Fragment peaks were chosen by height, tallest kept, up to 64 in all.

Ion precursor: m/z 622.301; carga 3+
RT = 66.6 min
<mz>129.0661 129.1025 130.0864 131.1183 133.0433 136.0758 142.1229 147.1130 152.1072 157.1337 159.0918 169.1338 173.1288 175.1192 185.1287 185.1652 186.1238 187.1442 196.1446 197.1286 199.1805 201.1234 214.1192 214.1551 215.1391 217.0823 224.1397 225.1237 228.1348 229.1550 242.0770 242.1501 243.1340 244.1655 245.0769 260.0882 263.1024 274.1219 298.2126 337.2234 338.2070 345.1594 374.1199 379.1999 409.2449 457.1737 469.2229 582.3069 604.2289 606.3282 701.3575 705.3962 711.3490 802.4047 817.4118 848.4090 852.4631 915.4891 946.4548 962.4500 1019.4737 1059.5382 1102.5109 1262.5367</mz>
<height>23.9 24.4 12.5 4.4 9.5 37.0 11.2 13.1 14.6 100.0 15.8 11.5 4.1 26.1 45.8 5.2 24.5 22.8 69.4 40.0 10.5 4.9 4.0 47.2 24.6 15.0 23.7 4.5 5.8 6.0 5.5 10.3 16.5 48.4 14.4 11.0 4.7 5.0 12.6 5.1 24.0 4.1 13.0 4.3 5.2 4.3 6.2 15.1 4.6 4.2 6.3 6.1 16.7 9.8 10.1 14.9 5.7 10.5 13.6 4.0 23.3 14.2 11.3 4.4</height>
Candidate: QILALC[Carbamidomethyl]M[Oxidation]GNHELYMR
Assignment confidence: 0.99
PTMs: carbamidomethylation on C6 and oxidation on M7 | Molecular formula: C79H129N23O23S3 | Monoisotopic mass: 1863.8794 Da | Matched intensity: 30% | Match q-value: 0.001 | Precursor neutral mass: 1863.881 Da
Fragment annotation:
y1 175.1192
y3 469.2229
y4 582.3069
y5 711.3490
y6 848.4090
y7 962.4500
y8 1019.4737
b2 242.1501
y9-CH4SO 1102.5109
y10-CH4SO 1262.5367
b2-H2O 224.1397
b2-NH3 225.1237
b3-H2O 337.2234
b3-NH3 338.2070
b4-NH3 409.2449
a2 214.1551
internal-ILA 298.2126
internal-ALC[Carbamidomethyl] 345.1594
immonium C(cam) 133.0433
immonium Y 136.0758

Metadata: Protease: trypsin. Recorded on Q Exactive.